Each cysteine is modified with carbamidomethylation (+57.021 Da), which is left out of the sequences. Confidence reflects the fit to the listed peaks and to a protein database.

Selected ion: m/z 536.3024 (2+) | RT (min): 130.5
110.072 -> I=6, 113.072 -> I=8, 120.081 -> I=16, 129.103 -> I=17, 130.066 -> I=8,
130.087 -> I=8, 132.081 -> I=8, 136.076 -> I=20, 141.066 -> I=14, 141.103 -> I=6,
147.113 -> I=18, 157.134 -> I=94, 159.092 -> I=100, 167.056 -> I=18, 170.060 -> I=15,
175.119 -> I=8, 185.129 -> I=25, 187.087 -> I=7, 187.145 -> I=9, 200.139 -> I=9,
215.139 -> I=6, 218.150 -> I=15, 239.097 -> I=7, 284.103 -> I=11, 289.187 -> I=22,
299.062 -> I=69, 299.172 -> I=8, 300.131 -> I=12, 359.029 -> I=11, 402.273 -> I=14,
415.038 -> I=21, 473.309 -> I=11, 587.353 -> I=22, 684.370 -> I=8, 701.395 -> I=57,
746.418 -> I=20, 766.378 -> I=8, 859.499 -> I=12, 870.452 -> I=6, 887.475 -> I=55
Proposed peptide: ALWNNALAAK
Confidence: confident
Monoisotopic mass: 1070.5873 Da; Error: +2.8 ppm; Matched intensity: 62%; Bonds covered: 8 of 9; Measured neutral mass: 1070.590 Da; Residues whose order the peaks leave open: A1-L2
Ion assignments: W immonium 159.092 | a2 157.134 | y7 701.395 | y8 887.475 | b2 185.129 | y6 587.353 | y3 289.187 | y1 147.113 | y1-H2O 129.103 | y2 218.150 | y4 402.273 | int. NNA 300.131 | y5 473.309 | y2-H2O 200.139 | y1-NH3 130.087 | y7-NH3 684.370 | int. NAL 299.172 | y8-NH3 870.452

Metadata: Species sampled: Homo sapiens. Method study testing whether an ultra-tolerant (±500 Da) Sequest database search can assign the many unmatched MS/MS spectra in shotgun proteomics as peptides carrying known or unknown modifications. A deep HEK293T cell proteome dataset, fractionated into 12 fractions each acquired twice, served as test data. Conditions of this sample: strain: HEK293T; material: cells; method: Q Exactive, data-dependent MS/MS. Digest: trypsin. The fragmentation method was HCD.